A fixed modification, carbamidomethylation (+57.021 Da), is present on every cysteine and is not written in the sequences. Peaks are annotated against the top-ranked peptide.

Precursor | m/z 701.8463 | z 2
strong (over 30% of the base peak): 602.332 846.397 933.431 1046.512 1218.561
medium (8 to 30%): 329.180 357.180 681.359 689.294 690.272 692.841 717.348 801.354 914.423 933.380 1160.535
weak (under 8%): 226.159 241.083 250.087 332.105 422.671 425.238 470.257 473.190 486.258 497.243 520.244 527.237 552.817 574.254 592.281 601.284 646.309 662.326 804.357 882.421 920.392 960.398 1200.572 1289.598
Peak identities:
y5+	602.332
y6+	717.348
y7+	846.397
y8+	933.431
y9+	1046.512
y11+	1218.561
y12+	1289.598
b4+	357.180
b5+	470.257
b8+	801.354
y11-H2O+	1200.572
y11-NH3++	601.284
a4+	329.180
parent-H2O++	692.841
Top candidate: LAGDLSEDPNFPK (high)
Calculated mass: 1401.6776 Da | Matched intensity: 68% | Bond coverage: 7 of 12 | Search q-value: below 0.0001 | From protein: Sulfhydryl oxidase (qsox1, A0A8D0CYQ7) | Residues: 494-506

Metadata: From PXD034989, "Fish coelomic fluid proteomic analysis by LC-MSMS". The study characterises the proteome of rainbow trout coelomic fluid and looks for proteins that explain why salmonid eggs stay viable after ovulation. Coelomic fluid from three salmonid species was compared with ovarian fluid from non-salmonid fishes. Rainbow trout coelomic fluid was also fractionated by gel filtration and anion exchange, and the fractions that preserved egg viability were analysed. Digested with trypsin. Analysis was carried out on timsTOF Pro.